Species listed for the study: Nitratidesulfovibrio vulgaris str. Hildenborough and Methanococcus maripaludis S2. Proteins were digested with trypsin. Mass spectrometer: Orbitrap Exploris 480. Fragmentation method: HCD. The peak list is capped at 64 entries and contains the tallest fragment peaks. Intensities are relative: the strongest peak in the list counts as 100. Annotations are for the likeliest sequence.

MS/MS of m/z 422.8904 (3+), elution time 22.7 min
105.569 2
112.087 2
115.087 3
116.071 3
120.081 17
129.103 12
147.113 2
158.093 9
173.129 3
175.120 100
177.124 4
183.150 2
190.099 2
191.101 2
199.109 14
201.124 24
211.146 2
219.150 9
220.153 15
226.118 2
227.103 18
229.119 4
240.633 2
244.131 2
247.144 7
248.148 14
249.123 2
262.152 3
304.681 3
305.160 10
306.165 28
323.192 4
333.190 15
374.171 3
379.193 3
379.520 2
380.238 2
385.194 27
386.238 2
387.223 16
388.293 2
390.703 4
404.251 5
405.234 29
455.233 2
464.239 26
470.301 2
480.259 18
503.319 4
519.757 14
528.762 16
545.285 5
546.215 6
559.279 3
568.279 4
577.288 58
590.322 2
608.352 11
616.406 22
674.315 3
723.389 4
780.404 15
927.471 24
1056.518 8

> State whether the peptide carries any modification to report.
Negative.

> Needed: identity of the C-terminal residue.
R (arginine).

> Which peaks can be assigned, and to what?
175.120 -> y1 +R, 262.152 -> y2 +S, 333.190 -> y3 +A, 480.259 -> y4 +F, 240.633 -> y4^2+, 608.352 -> y5 +K, 304.681 -> y5^2+, 723.389 -> y6 +D, 780.404 -> y7 +G, 390.703 -> y7^2+, 927.471 -> y8 +F, 464.239 -> y8^2+, 1056.518 -> y9 +E, 528.762 -> y9^2+, 577.288 -> y10^2+ +P, 385.194 -> y10^3+, 211.146 -> b2 +IP, 158.093 -> y1-NH3, 455.233 -> y8-H2O^2+, 519.757 -> y9-H2O^2+, 568.279 -> y10-H2O^2+, 183.150 -> a2, 199.109 -> int(PE-CO), 227.103 -> int(PE), 244.131 -> int(DK), 374.171 -> int(PEF), 674.315 -> int(PEFGDK), 112.087 -> imm. R-NH3, 120.081 -> imm. F

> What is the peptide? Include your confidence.
#1 IPEFGDKFASR [near certain]